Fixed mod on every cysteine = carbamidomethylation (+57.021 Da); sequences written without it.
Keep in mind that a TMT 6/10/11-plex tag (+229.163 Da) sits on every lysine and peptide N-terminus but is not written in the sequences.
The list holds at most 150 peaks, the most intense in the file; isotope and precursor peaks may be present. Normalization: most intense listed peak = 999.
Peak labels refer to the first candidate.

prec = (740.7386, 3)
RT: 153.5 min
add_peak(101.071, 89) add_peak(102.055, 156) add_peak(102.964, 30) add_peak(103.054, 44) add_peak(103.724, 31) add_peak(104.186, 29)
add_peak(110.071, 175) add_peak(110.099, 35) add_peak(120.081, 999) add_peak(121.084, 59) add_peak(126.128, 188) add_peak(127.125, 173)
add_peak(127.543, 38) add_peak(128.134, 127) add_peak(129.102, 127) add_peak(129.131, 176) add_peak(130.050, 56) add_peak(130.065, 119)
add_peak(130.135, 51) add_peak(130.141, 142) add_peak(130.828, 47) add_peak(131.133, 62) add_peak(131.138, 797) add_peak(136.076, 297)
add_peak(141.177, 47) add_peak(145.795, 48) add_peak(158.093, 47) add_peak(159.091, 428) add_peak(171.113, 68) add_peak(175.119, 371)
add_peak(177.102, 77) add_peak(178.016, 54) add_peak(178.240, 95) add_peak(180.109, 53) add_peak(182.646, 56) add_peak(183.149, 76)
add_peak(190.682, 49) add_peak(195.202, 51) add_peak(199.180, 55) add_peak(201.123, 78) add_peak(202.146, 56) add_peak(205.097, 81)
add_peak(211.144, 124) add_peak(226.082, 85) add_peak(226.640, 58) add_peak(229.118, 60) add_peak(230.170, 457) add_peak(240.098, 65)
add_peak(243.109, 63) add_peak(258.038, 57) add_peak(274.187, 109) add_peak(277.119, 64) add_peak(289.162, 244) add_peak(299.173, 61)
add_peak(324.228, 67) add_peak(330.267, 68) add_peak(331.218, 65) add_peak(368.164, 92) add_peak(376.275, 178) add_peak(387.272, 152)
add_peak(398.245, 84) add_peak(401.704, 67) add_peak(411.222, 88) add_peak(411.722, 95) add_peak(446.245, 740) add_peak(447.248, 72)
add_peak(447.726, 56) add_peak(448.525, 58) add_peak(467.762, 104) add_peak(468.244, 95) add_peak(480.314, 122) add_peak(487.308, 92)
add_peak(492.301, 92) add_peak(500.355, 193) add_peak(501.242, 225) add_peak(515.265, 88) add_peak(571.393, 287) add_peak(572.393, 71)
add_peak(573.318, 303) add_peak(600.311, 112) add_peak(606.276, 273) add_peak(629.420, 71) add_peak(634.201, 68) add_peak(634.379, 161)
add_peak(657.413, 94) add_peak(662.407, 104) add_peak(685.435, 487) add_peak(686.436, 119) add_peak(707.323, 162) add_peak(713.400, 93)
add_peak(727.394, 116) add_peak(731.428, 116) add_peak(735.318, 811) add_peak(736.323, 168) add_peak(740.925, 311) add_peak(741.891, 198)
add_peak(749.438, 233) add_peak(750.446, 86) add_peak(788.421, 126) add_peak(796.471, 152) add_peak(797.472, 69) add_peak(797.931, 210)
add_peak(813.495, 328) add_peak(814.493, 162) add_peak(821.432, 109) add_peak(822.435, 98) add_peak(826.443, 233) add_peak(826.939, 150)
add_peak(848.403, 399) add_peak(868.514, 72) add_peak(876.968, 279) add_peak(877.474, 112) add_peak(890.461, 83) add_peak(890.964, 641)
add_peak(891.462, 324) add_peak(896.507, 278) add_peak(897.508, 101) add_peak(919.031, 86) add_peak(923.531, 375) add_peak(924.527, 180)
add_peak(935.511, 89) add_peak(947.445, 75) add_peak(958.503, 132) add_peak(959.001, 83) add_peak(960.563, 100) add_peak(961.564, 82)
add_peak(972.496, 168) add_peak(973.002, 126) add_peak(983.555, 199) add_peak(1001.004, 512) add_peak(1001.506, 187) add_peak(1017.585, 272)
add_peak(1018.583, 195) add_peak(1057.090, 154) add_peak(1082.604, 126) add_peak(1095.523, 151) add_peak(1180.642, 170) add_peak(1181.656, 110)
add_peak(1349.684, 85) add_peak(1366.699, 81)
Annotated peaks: y1+ +R 175.119 | y2+ +N 289.162 | y4+ +PD 501.242 | y5+ +V 600.311 | y6+ +L 713.400 | y8+ +PL 923.531 | b2+ +VY 492.301 | b4+ +IG 662.407 | b5+ +S 749.438 | b6+ +F 896.507 | y1-NH3+ 158.093 | b5-H2O+ 731.428 | a6+ 868.514 | int PLL 324.228 | Imm-Q 101.071 | Imm-F 120.081 | Imm-Y 136.076 | Imm-W 159.091 | whole tag 230.170 | reporter 126.128 | reporter 127.125 | reporter 128.134 | reporter 129.131 | reporter 130.135 | reporter 130.141 | reporter 131.133 | reporter 131.138 | Imm-F isotope 121.084 | b5+ isotope 750.446 | b6+ isotope 897.508 | y8+ isotope 924.527
Rank 1: VYIGSFWSQPLLVPDNR
Assignment confidence: firm, 99%
Cleavages seen: 10 of 16 | Protein match: EH domain containing 2 (EHD2, A0ABI8ACV1) | Protein's organism: Felis catus | Order taken from the database: V1-Y2, I3-G4, W7-Q9, P10-L11, P14-D15

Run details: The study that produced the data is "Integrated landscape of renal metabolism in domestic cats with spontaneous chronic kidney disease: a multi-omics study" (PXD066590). The sample was prepared from Felis catus. The study profiles metabolic reprogramming in the kidneys of domestic cats with spontaneous chronic kidney disease, comparing healthy controls, early-stage (IRIS 1/2) and late-stage (IRIS 3/4) CKD. Renal cortex and medulla proteomes were measured with TMT 6-plex multiplexing, with pooled reference channels in every set, alongside serum metabolomics and tissue RNA-seq. The sample: material: kidney medulla. Digestion protease: trypsin. The instrument used was Orbitrap Fusion Lumos.